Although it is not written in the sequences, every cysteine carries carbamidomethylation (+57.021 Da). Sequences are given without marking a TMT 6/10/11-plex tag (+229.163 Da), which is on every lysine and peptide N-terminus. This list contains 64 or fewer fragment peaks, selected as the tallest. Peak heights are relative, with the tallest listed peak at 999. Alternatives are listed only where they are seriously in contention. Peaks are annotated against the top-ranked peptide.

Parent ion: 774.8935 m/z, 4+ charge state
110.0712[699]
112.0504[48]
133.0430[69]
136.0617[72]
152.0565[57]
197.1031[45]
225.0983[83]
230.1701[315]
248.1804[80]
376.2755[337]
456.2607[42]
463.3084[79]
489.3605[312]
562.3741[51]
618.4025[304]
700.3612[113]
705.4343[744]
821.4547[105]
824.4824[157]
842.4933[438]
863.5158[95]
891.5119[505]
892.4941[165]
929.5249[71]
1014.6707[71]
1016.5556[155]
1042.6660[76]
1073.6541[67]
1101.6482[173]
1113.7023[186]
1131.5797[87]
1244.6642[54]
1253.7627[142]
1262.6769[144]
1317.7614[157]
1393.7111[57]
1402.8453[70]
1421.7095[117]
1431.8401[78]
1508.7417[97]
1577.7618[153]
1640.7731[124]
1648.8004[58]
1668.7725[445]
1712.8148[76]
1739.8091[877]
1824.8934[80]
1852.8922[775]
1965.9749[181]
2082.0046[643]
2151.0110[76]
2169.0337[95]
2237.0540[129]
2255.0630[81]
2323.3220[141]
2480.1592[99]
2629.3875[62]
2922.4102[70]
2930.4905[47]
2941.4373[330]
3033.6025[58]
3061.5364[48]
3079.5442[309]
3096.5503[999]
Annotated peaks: 376.2755 -> y1; 489.3605 -> y2; 618.4025 -> y3; 705.4343 -> y4; 842.4933 -> y5; 929.5249 -> y6; 1016.5556 -> y7; 1131.5797 -> y8; 1244.6642 -> y9; 891.5119 -> b4; 1101.6482 -> b6; 1421.7095 -> b8; 1508.7417 -> b9; 1668.7725 -> b10; 1739.8091 -> b11; 1852.8922 -> b12; 1965.9749 -> b13; 2255.0630 -> b16; 824.4824 -> y5-H2O; 456.2607 -> y6-H2O^2+; 2151.0110 -> b15-NH3; 2237.0540 -> b16-H2O; 863.5158 -> a4; 1073.6541 -> a6; 1393.7111 -> a8; 1640.7731 -> a10; 1824.8934 -> a12; 3096.5503 -> precursor; 197.1031 -> internal SH-CO; 225.0983 -> internal SH; 110.0712 -> Imm-H; 133.0430 -> Imm-C(cam); 230.1701 -> tag ion
Rank 1: GCSKPLCCSCALLDSSHSELK
Chance of being right: 99%
Calculated monoisotopic mass: 3095.5481 Da
Error: -1.0 ppm
Matched intensity: 69%
Backbone bonds with an ion: 15 of 20
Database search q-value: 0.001
Organism: Homo sapiens
Precursor neutral mass: 3095.545 Da
Order taken from the database: G1-K4, P5-L6

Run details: Organism: Homo sapiens. The protease used was trypsin. Note that the instrument was Q Exactive HF-X. Peaks come from MaxQuant's processed lists, in which most multiply charged fragments are given as 1+.